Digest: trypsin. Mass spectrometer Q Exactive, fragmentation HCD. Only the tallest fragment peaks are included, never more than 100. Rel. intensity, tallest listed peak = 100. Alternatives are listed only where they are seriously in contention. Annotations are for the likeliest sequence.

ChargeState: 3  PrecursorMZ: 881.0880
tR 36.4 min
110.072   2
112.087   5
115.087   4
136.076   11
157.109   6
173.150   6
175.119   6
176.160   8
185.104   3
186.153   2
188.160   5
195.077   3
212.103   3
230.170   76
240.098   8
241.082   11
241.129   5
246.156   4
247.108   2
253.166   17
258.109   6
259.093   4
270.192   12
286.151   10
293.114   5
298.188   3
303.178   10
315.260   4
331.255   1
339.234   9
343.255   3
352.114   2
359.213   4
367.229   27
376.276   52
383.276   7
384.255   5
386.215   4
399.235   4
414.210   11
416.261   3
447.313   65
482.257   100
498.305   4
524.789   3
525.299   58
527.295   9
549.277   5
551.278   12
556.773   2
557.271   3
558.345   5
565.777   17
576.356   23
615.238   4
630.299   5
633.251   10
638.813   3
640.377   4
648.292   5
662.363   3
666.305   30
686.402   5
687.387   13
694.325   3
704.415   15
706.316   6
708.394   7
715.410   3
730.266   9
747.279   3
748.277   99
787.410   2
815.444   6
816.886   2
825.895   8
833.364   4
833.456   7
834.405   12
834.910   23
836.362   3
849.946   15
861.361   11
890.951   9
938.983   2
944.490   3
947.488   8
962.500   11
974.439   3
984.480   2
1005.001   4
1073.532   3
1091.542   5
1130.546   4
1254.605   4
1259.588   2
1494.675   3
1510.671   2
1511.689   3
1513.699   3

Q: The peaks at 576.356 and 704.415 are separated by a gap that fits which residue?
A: Subtraction gives 128.059, which matches the residue mass of glutamine (Q) (128.059).

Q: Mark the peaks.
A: 376.28 [y1], 447.31 [y2], 576.36 [y3], 704.42 [y4], 833.46 [y5], 962.50 [y6], 1091.54 [y7], 1254.61 [y8], 834.41 [y11^2], 890.95 [y12^2], 947.49 [y13^2], 1005.00 [y14^2], 367.23 [b1], 482.26 [b2], 633.25 [b3], 748.28 [b4], 861.36 [b5], 974.44 [b6], 1130.55 [b7], 565.78 [b7^2], 1259.59 [b8], 630.30 [b8^2], 694.33 [b9^2], 558.35 [y3-H2O], 686.40 [y4-H2O], 687.39 [y4-NH3], 815.44 [y5-H2O], 944.49 [y6-H2O], 1073.53 [y7-H2O], 1494.68 [y10-NH3], 825.90 [y11-NH3^2], 938.98 [y13-NH3^2], 615.24 [b3-H2O], 730.27 [b4-H2O], 556.77 [b7-H2O^2], 339.23 [a1], 833.36 [a5], 240.10 [int(EQ-H2O)], 241.08 [int(EE-H2O)], 258.11 [int(EQ)], 259.09 [int(EE)], 270.19 [int(LR)], 286.15 [int(RE)], 293.11 [int(YE)], 383.28 [int(LLR)], 399.24 [int(LRE)], 414.21 [int(REQ)], 498.31 [int(DLLR)], 527.30 [int(LREQ)], 110.07 [H immonium], 112.09 [R-NH3 immonium], 136.08 [Y immonium], 230.17 [intact tag], 834.91 [y11^2 M+1]

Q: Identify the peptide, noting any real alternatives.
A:
  [+229.1629]-HDC[+47.9847]DLLREQYEEEQEAK[+229.1629] [90%]

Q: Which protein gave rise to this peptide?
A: Myosin-4 (Myh4, Q5SX39), residues 1342 to 1358 (other genes whose proteins hold it: 1).

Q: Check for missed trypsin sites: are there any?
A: 1 altogether: after R7.